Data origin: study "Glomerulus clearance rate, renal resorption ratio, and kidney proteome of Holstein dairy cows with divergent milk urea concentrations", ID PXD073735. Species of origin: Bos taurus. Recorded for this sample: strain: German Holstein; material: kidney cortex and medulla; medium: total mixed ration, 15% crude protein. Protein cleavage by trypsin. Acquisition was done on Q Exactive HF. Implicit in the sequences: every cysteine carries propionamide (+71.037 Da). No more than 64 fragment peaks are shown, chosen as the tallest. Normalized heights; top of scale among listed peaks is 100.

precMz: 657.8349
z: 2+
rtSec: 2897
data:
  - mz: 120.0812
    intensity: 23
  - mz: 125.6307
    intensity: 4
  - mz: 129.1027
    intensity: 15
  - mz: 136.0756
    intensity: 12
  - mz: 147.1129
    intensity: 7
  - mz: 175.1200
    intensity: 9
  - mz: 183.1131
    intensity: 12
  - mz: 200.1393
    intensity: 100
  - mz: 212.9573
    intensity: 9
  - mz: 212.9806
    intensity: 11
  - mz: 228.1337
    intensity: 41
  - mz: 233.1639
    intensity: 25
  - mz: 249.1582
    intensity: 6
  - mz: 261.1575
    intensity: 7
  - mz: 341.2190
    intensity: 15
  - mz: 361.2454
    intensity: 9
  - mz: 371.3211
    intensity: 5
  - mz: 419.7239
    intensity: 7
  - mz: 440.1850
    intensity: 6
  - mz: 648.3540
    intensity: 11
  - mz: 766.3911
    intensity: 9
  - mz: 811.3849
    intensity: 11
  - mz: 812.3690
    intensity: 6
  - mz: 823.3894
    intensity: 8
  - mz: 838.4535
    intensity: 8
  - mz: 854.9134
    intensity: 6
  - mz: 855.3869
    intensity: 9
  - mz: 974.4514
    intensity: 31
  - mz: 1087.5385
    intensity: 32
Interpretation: NILYM(diox)ASETIK
Confidence: fairly high
Runners-up: none in contention
Formula: C57H95N13O20S; Precursor mass error: +1.2 ppm; Matched intensity: 64%; Bond coverage: 6 of 10; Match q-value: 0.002; Measured neutral mass: 1313.655 Da; Order taken from the database: N1-I2, A6-E8, T9-I10
Interpreted peaks: y1-H2O (129.10) | immonium Y (136.08) | y1 (147.11) | a2 (200.14) | b2 (228.13) | b3 (341.22) | y3 (361.25) | internal-LYM(diox) (440.19) | y6 (648.35) | y7 (811.38) | y8 (974.45) | y9 (1087.54)